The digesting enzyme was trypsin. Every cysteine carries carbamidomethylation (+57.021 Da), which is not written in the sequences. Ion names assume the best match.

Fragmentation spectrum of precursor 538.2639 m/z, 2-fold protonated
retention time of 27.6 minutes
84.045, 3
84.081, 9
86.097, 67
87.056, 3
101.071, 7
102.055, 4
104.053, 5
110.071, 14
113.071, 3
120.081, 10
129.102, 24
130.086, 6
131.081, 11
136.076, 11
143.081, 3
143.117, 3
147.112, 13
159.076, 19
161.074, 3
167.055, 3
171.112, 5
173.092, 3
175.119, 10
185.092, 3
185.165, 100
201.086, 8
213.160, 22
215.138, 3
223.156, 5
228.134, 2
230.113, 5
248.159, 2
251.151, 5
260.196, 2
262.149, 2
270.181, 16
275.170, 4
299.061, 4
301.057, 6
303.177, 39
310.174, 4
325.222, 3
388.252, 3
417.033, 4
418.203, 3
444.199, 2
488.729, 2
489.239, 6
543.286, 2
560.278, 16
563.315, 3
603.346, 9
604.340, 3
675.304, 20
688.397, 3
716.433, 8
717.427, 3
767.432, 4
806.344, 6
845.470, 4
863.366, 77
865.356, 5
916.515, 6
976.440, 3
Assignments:
ion	m/z
y1+ +R	175.119
y2+ +Q	303.177
y3+ +D	418.203
y4+ +A	489.239
y5+ +A	560.278
y6+ +D	675.304
y7+ +M	806.344
y8+ +G	863.366
y9++ +I	488.729
b2+ +VI	213.160
b3+ +G	270.181
a2+	185.165
internal-AA	143.081
internal-IG-CO	143.117
internal-IG	171.112
imm Q-NH3	84.045
imm L/I	86.097
imm Q	101.071
imm M	104.053
Peptide call: VIGMDAADQR
Chance of being right: 0.99
Error: +0.4 ppm | Bond coverage: 9 of 9 | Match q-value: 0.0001 | Precursor neutral mass: 1074.513 Da
Probably co-isolated: SAAELSQIGAK (2+), giving y1+ 147.112, b2+ 159.076, b3+ 230.113, y3+ 275.170, y4+ 388.252, y6+ 603.346, y7+ 716.433, y8+ 845.470